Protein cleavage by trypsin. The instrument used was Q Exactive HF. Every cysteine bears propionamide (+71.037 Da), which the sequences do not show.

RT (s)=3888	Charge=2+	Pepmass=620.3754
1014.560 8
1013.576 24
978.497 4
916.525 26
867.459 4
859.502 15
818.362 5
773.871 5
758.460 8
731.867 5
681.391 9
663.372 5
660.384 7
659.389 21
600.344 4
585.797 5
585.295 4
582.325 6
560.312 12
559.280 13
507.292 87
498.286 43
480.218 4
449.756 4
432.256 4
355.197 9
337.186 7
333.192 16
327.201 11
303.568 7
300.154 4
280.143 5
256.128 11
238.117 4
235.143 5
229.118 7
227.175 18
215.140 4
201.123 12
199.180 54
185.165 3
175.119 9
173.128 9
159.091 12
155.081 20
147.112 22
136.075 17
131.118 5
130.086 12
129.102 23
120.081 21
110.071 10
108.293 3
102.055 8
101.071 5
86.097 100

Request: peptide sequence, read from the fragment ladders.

At charge 2+, a precursor m/z of 620.3754 gives a neutral mass of 1238.736 Da.

y ladder, read from the C-terminal end, beginning with water plus a proton (19.018):
y1 147.112: +128.094 = K
y2 333.192: +186.080 = W
y3 432.256: +99.064 = V
y4 560.312: +128.056 = Q
y5 659.389: +99.077 = V
y6 758.460: +99.071 = V
y7 859.502: +101.042 = T
y8 916.525: +57.023 = G
y9 1013.576: +97.051 = P
Step from the last y ion to MH+: 226.17 = maybe L/I + L/I

The steps fix [226.17]PGTVVQVWK, where a mass stands for residues that they leave open.

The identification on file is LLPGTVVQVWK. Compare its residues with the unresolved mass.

226.17 = LL (calculated 226.168)
Calculated mass 1238.739 Da; observed 1238.736 Da.

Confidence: 99%
Peak assignments: 86.097 = Imm-L/I, 101.071 = Imm-Q, 129.102 = y1-H2O, 130.086 = y1-NH3, 147.112 = y1, 155.081 = internal-PG, 159.091 = Imm-W, 173.128 = internal-TV-CO, 199.180 = a2, 201.123 = internal-TV, 227.175 = b2, 238.117 = internal-PGT-H2O, 256.128 = internal-PGT, 327.201 = internal-VVQ, 333.192 = y2, 355.197 = internal-PGTV, 432.256 = y3, 449.756 = y8-H2O 2+, 498.286 = y9-H2O 2+, 507.292 = y9 2+, 560.312 = y4, 582.325 = internal-PGTVVQ, 659.389 = y5, 758.460 = y6, 859.502 = y7, 916.525 = y8, 1013.576 = y9